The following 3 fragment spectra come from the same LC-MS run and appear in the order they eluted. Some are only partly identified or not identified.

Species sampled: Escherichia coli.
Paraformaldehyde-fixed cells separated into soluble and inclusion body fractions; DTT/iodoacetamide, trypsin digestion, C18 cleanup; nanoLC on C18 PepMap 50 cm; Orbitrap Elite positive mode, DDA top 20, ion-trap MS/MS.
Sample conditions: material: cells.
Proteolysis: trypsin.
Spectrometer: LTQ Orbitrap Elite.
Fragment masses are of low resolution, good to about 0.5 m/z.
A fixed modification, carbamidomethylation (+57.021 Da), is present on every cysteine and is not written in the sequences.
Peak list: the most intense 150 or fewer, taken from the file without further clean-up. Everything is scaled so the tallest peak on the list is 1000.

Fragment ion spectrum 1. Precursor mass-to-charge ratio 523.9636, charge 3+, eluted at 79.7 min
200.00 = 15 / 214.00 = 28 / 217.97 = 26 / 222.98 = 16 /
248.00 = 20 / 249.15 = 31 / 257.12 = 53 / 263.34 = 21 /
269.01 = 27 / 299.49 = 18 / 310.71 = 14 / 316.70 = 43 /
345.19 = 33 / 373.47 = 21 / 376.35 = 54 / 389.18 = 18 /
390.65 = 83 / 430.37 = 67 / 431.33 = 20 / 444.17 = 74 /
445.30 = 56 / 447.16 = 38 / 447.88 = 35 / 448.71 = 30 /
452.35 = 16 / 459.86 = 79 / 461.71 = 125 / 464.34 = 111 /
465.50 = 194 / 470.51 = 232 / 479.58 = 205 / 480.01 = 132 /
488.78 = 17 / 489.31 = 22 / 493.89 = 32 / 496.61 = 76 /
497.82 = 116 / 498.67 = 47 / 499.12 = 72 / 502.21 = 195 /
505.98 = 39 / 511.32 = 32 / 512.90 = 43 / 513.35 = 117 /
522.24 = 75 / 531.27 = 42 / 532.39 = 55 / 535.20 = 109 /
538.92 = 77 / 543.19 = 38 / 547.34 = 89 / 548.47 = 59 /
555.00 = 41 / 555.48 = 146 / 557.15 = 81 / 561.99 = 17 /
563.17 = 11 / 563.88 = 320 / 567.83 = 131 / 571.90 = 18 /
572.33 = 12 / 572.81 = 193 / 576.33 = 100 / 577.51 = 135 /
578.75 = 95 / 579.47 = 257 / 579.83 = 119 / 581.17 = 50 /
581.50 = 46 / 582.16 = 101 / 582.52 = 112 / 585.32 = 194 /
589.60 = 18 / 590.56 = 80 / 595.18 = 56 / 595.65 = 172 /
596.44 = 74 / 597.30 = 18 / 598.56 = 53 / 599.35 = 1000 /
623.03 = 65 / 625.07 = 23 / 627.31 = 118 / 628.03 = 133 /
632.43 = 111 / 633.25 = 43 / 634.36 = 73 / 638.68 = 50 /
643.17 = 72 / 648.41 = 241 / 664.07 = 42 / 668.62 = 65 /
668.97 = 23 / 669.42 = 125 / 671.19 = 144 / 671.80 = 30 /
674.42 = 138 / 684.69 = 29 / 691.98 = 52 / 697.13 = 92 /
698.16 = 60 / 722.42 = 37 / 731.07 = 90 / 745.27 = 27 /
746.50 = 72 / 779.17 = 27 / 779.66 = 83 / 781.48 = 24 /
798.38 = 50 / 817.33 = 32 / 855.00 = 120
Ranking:
#1 LPEQFRSLEPVVR [80%]
Ions assigned: y4 470.51; y5 599.35

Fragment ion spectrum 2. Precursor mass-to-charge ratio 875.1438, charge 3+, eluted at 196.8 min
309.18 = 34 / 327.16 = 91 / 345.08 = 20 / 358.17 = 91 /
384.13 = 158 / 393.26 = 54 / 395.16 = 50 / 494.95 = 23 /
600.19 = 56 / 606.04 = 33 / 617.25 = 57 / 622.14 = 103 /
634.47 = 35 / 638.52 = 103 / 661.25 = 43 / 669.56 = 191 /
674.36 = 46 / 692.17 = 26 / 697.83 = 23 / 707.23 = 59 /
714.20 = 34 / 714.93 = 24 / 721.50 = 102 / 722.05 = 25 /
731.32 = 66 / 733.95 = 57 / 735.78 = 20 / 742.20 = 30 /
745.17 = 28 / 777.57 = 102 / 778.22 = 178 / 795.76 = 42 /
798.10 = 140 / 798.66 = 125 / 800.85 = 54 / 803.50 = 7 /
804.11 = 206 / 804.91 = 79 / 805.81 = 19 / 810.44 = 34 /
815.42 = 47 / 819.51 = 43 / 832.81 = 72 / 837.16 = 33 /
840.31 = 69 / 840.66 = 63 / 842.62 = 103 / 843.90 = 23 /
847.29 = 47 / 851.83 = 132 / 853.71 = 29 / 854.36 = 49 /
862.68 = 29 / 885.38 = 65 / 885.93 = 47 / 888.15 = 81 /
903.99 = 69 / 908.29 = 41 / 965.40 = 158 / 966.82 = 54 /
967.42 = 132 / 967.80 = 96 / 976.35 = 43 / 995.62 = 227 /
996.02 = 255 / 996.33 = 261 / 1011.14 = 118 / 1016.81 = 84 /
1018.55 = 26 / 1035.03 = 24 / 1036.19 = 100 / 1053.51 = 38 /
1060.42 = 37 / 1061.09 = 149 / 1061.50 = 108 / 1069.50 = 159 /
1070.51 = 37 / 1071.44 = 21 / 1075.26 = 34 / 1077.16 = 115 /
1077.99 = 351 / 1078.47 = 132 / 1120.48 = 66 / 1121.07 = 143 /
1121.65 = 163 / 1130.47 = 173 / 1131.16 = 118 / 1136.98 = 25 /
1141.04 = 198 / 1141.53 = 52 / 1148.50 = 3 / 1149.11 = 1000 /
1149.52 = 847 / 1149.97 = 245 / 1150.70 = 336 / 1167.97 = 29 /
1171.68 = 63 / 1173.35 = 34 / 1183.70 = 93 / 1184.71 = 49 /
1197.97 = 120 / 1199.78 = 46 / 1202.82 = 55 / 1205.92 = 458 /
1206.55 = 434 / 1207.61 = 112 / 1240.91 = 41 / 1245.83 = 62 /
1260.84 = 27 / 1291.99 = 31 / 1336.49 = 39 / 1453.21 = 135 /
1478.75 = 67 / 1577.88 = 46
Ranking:
#1 NVLGSYGYSEIRLPIVEQTPLFK [99%]
Precursor error: +1.5 ppm | Matched intensity: 26% | Order not fixed by the main ion series: N1-V2, S9-E10, R12-L13, P14-K23
Ions assigned: b3-H2O 309.18; b3 327.16; b4 384.13; b6-NH3 617.25; b7-NH3 674.36; y13^2+ 777.57; y21^3+ 804.11; b8 854.36; y16^2+ 967.42; y17^2+ 996.02; b10-NH3 1053.51; y18^2+ 1077.16; y19^2+ 1121.07; y20^2+ 1149.11; y10 1171.68; b11 1183.70; b11 iso1 1184.71; y21^2+ 1205.92

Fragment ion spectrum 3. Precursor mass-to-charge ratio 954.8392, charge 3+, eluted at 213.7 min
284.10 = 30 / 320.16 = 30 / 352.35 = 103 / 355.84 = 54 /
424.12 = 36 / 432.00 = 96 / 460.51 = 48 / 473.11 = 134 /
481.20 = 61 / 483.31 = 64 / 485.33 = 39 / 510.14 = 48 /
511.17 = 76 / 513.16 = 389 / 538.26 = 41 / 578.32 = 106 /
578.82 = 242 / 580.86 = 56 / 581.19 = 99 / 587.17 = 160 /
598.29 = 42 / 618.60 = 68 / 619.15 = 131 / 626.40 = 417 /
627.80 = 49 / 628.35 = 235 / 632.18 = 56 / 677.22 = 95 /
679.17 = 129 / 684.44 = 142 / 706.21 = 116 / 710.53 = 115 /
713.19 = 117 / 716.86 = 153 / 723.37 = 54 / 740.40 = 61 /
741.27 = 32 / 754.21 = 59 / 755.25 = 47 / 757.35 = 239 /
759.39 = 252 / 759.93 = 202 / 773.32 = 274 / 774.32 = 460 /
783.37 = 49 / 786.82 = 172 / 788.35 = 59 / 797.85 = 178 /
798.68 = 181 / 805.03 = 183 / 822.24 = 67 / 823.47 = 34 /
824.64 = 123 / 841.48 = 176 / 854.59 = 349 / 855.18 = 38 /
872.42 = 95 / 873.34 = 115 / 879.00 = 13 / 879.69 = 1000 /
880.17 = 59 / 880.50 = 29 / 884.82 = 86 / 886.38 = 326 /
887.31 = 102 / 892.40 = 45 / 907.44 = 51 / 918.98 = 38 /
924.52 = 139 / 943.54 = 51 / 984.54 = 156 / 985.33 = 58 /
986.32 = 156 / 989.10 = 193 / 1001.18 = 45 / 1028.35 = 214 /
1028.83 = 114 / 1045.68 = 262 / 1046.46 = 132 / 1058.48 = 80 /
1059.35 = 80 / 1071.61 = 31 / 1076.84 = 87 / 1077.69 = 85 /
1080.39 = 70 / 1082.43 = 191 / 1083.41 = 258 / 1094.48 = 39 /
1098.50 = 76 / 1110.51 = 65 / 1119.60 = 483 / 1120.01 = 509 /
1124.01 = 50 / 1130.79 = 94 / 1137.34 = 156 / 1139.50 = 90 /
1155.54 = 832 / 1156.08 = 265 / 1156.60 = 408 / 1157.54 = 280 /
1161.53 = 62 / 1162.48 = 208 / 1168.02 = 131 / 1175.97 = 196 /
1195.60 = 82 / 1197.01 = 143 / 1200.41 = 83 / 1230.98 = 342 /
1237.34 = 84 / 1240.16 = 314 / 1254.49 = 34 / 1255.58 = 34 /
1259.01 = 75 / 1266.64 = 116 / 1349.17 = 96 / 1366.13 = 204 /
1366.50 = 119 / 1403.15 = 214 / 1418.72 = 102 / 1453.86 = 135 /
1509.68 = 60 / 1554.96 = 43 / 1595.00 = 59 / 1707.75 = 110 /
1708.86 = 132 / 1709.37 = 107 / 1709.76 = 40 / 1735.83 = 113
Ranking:
#1 IAAEGALPYPPGVLCVVPGEVWGGAVQR [99%]
Precursor error: +2.1 ppm | Matched intensity: 28% | Order not fixed by the main ion series: I1-A6, G12-L14, G19-E20, V26-R28
Ions assigned: b5-H2O 424.12; y4 473.11; b6 513.16; y11^2+ 578.32; y6 587.17; a7 598.29; b7 626.40; y12^2+ 627.80; b8 723.37; y14^2+ 757.35; y7 773.32; b16^2+ or y15-H2O^2+ 805.03; b17^2+ 854.59; y8 872.42; b9 886.38; b9 iso1 887.31; y19^2+ 989.10; b21^2+ 1045.68; y10 1058.48; b11 1080.39; y11 1155.54; b24^2+ 1195.60; b25^2+ 1230.98; y12 1254.49; b15 1509.68; b17 or y16-H2O 1707.75; y16-NH3 1708.86